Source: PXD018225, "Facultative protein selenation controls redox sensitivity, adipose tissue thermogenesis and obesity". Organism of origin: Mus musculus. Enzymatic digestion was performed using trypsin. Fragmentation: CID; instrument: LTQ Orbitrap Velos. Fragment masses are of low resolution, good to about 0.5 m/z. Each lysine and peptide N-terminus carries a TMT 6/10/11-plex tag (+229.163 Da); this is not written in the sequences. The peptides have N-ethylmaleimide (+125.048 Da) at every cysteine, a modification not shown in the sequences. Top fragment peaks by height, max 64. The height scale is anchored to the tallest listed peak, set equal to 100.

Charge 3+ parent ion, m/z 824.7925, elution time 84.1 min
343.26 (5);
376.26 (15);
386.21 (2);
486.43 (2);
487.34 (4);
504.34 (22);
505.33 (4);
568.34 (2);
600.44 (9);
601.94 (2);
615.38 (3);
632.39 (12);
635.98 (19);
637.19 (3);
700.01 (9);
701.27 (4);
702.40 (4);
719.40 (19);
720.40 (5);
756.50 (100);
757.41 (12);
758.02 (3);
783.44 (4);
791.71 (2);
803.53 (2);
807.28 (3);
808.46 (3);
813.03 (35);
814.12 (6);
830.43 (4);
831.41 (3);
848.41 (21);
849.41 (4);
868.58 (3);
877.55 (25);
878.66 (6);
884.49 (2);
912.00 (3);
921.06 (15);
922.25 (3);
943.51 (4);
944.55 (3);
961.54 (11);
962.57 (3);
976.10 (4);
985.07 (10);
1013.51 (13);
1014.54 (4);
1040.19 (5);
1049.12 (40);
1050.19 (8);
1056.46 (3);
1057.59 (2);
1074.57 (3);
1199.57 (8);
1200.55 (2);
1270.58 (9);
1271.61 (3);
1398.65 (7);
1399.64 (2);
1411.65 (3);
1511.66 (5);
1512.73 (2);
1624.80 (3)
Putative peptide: LPQSQTEWAQLLESQQK
Confidence in the match: 0.99
Backbone bonds with an ion: 14 of 16; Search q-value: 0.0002; Organism: Mus musculus; Measured neutral mass: 2471.356 Da; Order taken from the database: P2-Q3, S4-Q5
Ions assigned:
ion	m/z
b1	343.26
y1	376.26
y2-NH3	487.34
y2	504.34
y2 M+1	505.33
b3	568.34
b8 2+	600.44
y3-NH3	615.38
y3	632.39
b9 2+	635.98
b10 2+	700.01
y4-NH3	702.40
y4	719.40
y4 M+1	720.40
b11 2+	756.50
b5	783.44
b12 2+	813.03
y5-H2O	830.43
y5	848.41
y5 M+1	849.41
b13-H2O 2+	868.58
b13 2+	877.55
b6	884.49
b14-H2O 2+	912.00
b14 2+	921.06
y6-H2O	943.51
y6	961.54
y6 M+1	962.57
b15-H2O 2+	976.10
b15 2+	985.07
b7	1013.51
b7 M+1	1014.54
b16-H2O 2+	1040.19
b16 2+	1049.12
y7	1074.57
b8	1199.57
b8 M+1	1200.55
b9	1270.58
b9 M+1	1271.61
b10	1398.65
b10 M+1	1399.64
b11	1511.66
b11 M+1	1512.73
b12	1624.80